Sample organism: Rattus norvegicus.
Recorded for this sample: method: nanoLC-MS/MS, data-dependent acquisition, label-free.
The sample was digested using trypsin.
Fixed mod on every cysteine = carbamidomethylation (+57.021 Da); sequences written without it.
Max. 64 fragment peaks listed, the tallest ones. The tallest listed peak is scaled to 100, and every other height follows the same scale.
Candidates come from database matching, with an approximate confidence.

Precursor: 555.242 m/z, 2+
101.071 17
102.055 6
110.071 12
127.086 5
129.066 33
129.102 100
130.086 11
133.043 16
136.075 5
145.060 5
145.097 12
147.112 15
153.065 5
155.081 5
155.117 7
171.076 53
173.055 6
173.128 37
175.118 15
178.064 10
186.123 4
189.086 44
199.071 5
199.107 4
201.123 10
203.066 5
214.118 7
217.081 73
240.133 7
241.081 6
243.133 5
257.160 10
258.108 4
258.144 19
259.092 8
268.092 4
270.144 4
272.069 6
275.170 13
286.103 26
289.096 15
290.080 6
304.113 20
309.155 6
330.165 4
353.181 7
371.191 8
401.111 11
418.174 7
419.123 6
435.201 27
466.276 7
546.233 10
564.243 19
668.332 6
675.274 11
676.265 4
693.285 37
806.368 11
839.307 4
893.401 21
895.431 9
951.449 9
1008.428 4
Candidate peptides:
* TDSIEECQK (confidence 0.99)
Elemental formula: C43H72N12O20S
Species: Rattus norvegicus
Precursor neutral mass: 1108.469 Da
Order taken from the database: none
What each peak is:
  147.112 y1+
  275.170 y2+
  435.201 y3+
  564.243 y4+
  693.285 y5+
  806.368 y6+
  893.401 y7+
  1008.428 y8+
  217.081 b2+
  304.113 b3+
  129.102 y1-H2O+
  130.086 y1-NH3+
  257.160 y2-H2O+
  258.144 y2-NH3+
  418.174 y3-NH3+
  546.233 y4-H2O+
  676.265 y5-NH3+
  199.071 b2-H2O+
  286.103 b3-H2O+
  189.086 a2+
  173.128 int(SI-CO)
  201.123 int(SI)
  203.066 int(DS)
  241.081 int(EE-H2O)
  243.133 int(IE)
  259.092 int(EE)
  272.069 int(EC-H2O)
  289.096 int(CQ)
  290.080 int(EC)
  330.165 int(SIE)
  401.111 int(EEC-H2O)
  419.123 int(EEC)
  101.071 imm(Q)
  102.055 imm(E)
  133.043 imm(C(cam))